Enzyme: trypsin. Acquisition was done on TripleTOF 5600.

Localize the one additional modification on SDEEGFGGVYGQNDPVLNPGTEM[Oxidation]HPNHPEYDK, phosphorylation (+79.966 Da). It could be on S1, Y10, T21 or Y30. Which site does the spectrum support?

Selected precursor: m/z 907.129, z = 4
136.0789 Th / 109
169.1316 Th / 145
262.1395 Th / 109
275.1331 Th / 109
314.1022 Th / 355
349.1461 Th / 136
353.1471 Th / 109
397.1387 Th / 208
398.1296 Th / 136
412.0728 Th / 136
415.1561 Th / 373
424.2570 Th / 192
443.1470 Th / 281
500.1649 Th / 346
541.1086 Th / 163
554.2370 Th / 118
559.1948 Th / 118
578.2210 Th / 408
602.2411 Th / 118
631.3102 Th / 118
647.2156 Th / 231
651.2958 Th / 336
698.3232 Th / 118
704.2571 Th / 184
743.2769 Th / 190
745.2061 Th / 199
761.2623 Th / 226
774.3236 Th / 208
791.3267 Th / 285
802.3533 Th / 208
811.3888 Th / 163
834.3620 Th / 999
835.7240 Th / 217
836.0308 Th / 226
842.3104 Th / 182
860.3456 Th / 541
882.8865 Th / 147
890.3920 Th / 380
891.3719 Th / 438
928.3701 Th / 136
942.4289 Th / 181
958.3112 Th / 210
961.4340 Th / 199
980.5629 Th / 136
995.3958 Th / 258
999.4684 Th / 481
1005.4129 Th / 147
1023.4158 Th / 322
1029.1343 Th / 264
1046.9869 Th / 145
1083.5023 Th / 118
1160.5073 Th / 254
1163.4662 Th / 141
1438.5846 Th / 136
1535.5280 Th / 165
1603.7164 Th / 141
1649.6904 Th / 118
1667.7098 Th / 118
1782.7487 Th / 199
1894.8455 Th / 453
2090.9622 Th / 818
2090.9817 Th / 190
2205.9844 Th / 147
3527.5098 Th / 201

The modification sits at S1, so the peptide is S[Phospho]DEEGFGGVYGQNDPVLNPGTEM[Oxidation]HPNHPEYDK. What is seen for b6 at 745.2061, b9 at 958.3112 and y28^3 at 1029.1343 fits S1 and does not fit Y10. Agreement with y14^2 at 834.3620, y16 at 1894.8455 and y18 at 2090.9622 is found for S1 but not for T21. S1 fits y14^2 at 834.3620, y8 at 999.4684 and y18 at 2090.9622; the alternative, Y30, fails to.

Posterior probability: 0.99
Annotated peaks:
m/z 262.1395: y2
m/z 314.1022: b3-H3PO4
m/z 412.0728: b3
m/z 415.1561: int. GQND
m/z 424.2570: int. PVLN
m/z 443.1470: b4-H3PO4
m/z 500.1649: b5-H3PO4
m/z 541.1086: b4
m/z 554.2370: y4
m/z 651.2958: y5
m/z 704.2571: b7-H3PO4
m/z 745.2061: b6
m/z 761.2623: b8-H3PO4
m/z 834.3620: y14^2
m/z 835.7240: y22^3
m/z 860.3456: b9-H3PO4
m/z 891.3719: y15^2
m/z 958.3112: b9
m/z 999.4684: y8
m/z 1023.4158: b10-H3PO4
m/z 1029.1343: y28^3
m/z 1160.5073: y20^2
m/z 1535.5280: b14
m/z 1603.7164: y14-CH4SO
m/z 1649.6904: y14-H2O
m/z 1667.7098: y14
m/z 1894.8455: y16
m/z 2090.9622: y18
m/z 2205.9844: y19